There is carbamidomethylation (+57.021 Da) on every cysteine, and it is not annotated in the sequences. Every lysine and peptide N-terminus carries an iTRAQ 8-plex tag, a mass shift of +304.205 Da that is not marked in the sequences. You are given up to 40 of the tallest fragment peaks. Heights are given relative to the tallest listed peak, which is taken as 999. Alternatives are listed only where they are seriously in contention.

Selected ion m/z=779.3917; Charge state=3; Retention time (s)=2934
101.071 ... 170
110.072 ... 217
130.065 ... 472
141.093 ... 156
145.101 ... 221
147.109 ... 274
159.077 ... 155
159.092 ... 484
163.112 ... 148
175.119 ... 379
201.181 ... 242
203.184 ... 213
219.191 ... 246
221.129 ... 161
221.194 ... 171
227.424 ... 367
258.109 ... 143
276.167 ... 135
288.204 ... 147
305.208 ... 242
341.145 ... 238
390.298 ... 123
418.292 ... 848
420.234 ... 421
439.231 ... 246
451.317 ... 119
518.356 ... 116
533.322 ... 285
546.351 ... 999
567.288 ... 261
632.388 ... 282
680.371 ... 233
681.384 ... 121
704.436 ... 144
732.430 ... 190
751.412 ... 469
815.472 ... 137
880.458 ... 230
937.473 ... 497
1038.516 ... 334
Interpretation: LQWM[Oxidation]GGGTFTGEALQYTR - firm
Mods: oxidation on M4; Formula: C97[13C]7H158N27[15N]O31S; Precursor error: -1.8 ppm; Measured neutral mass: 2335.153 Da; Order not shown by the fragments: M4-F9
Peak identities: 101.071 -> imm. Q | 159.077 -> internal GT | 159.092 -> imm. W | 175.119 -> y1 | 258.109 -> internal GEA | 276.167 -> y2 | 390.298 -> a1 | 418.292 -> b1 | 439.231 -> y3 | 518.356 -> a2 | 546.351 -> b2 | 567.288 -> y4 | 680.371 -> y5 | 704.436 -> a3 | 732.430 -> b3 | 751.412 -> y6 | 815.472 -> b4-CH4SO | 880.458 -> y7 | 937.473 -> y8 | 1038.516 -> y9

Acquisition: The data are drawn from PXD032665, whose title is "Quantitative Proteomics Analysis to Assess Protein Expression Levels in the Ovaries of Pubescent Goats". The sample was obtained from Capra hircus. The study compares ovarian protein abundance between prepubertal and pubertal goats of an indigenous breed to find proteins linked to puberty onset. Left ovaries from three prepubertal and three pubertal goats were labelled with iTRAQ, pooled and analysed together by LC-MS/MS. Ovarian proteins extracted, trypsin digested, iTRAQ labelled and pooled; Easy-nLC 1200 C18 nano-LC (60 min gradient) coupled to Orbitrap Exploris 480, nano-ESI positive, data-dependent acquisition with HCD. The sample: strain: Anhui white goat; material: ovary; itraq mix: prepubertal and pubertal ovaries. enzyme=trypsin.